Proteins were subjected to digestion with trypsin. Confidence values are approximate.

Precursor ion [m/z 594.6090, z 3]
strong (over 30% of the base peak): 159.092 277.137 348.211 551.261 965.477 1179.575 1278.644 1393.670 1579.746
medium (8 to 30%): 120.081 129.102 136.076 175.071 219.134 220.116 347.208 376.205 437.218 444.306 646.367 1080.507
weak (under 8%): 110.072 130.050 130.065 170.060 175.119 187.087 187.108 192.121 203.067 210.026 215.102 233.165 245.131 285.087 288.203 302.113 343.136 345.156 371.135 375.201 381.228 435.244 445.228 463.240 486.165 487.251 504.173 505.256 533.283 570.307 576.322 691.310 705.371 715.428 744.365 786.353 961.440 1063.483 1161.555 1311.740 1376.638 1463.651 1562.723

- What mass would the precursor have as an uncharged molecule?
  The expression (m/z − 1.00728) × 3 evaluates to 1780.805 Da.

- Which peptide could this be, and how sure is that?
  DSWDVVDGFDSDRLR (very strong)

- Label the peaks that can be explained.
  m/z 1393.670: y12
m/z 965.477: y8
m/z 1278.644: y11
m/z 1179.575: y10
m/z 159.092: imm(W)
m/z 1579.746: y13
m/z 1080.507: y9
m/z 120.081: imm(F)
m/z 646.367: y5
m/z 175.071: a2
m/z 444.306: y3
m/z 302.113: WD internal
m/z 175.119: y1
m/z 187.108: DV-CO internal
m/z 371.135: b3-H2O
m/z 1376.638: y12-NH3
m/z 1562.723: y13-NH3
m/z 1063.483: y9-NH3
m/z 203.067: b2
m/z 504.173: b4
m/z 744.365: y6-NH3
m/z 215.102: DV internal
m/z 288.203: y2
m/z 486.165: b4-H2O
m/z 1161.555: y10-H2O

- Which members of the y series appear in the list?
  y1, y2, y3, y5, y8, y9, y10, y11, y12 and y13.

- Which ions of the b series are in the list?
  b2 and b4.